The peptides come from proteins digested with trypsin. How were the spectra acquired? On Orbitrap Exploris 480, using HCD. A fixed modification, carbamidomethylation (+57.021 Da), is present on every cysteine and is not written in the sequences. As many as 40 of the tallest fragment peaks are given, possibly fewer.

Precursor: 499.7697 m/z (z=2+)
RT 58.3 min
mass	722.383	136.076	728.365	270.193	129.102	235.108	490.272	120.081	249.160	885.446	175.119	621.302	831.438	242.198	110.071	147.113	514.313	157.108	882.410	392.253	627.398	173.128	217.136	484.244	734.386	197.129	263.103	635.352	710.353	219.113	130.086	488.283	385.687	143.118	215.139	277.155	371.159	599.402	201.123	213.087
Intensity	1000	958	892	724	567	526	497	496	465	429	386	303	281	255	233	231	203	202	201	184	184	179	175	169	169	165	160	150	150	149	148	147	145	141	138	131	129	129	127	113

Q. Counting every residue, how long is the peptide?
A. 8 amino acid residues.

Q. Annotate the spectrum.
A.
mz,ion
175.119,y1
488.283,y4
635.352,y5
722.383,y6
885.446,y7
277.155,b2
157.108,y1-H2O
249.160,a2
120.081,imm F
136.076,imm Y

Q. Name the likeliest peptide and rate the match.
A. IYSFLAER
Match probability: 99%

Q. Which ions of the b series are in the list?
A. b2.

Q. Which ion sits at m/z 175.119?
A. The peak at m/z 175.119 comes from y1, that is, the last residue (R), charge 1+.

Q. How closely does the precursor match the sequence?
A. Error in ppm: +1.6 (calculated m/z 499.7689).